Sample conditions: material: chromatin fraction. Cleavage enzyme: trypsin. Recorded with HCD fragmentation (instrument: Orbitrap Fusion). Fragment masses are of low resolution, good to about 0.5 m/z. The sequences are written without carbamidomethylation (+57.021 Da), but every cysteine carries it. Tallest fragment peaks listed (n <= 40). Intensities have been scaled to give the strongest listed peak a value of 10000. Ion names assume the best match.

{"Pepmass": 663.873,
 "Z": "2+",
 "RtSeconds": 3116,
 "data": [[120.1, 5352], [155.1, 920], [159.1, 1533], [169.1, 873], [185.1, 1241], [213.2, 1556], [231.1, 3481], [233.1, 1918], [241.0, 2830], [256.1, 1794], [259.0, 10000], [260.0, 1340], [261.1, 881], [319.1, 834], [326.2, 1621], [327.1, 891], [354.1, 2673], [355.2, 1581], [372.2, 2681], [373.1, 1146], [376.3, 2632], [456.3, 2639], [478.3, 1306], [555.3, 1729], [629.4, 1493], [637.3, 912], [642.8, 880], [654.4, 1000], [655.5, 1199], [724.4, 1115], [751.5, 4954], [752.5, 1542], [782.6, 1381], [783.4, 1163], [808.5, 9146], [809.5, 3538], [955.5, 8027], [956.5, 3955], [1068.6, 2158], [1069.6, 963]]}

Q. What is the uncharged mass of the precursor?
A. The calculation (m/z − 1.00728) × 2 returns 1325.731 Da.

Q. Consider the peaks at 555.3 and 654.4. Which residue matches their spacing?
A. They sit 99.1 apart, and that matches valine (V) (residue mass 99.1).

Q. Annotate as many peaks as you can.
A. 155.1: y1, 256.1: y2, 456.3: y4, 555.3: y5, 654.4: y6, 751.5: y7, 376.3: y7^2+, 808.5: y8, 955.5: y9, 478.3: y9^2+, 1068.6: y10, 259.0: b2, 372.2: b3, 637.3: y6-NH3, 241.0: b2-H2O, 354.1: b3-H2O, 231.1: a2, 120.1: imm(F), 752.5: y7 isotope, 809.5: y8 isotope, 956.5: y9 isotope, 1069.6: y10 isotope

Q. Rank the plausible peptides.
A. EEIFGPVVTVTK[Label:13C(6)15N(2)]
Confidence in the match: confident

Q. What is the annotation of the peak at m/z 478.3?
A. The ion y9^2+ accounts for m/z 478.3: the last 9 residues (FGPVVTVTK), charge 2+.

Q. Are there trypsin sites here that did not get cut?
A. No.

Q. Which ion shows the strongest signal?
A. m/z 259.0 is labelled b2, which refers to the first 2 residues (EE), charge 1+.

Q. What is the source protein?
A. Potassium-activated aldehyde dehydrogenase, mitochondrial (ALD4, P46367), residues 420 to 431.